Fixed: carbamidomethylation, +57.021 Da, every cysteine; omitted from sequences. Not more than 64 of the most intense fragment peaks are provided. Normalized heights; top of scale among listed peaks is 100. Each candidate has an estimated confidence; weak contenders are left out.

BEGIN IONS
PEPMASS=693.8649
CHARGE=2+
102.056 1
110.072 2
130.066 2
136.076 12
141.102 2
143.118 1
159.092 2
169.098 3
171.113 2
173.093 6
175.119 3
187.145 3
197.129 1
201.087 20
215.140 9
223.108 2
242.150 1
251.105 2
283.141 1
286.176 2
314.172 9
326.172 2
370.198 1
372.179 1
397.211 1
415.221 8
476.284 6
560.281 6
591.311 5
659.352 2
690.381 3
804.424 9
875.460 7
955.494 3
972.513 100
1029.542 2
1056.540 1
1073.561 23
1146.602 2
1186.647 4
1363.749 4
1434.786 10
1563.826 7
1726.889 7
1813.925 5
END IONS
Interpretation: AEITPANVDTVTR
Chance of being right: 99%
PTMs: none
Elemental formula: C58H99N17O22
Calculated mass: 1385.7151 Da
Precursor error: +0.1 ppm
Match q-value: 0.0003
Taxon: Enterobacter cloacae
Measured neutral mass: 1385.715 Da
Order not shown by the fragments: A1-E2, T10-T12
Peak identities: 175.119 y1, 476.284 y4, 591.311 y5, 690.381 y6, 804.424 y7, 875.460 y8, 972.513 y9, 1073.561 y10, 1186.647 y11, 201.087 b2, 314.172 b3, 415.221 b4, 955.494 y9-NH3, 1056.540 y10-NH3, 397.211 b4-H2O, 173.093 a2, 286.176 a3, 141.102 internal PA-CO, 169.098 internal PA, 187.145 internal IT-CO, 197.129 internal IT-H2O, 215.140 internal IT, 283.141 internal PAN, 102.056 Imm-E

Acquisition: The biological source of the sample is Enterobacter cloacae. Conditions of this sample: strain: ATCC 23355; material: cell lysate; extract: streptavidin enrichment of click-labelled proteins. Protease for the digest: trypsin. Measured on Q Exactive Plus. The software merged each recognised isotope cluster into one peak at charge 1.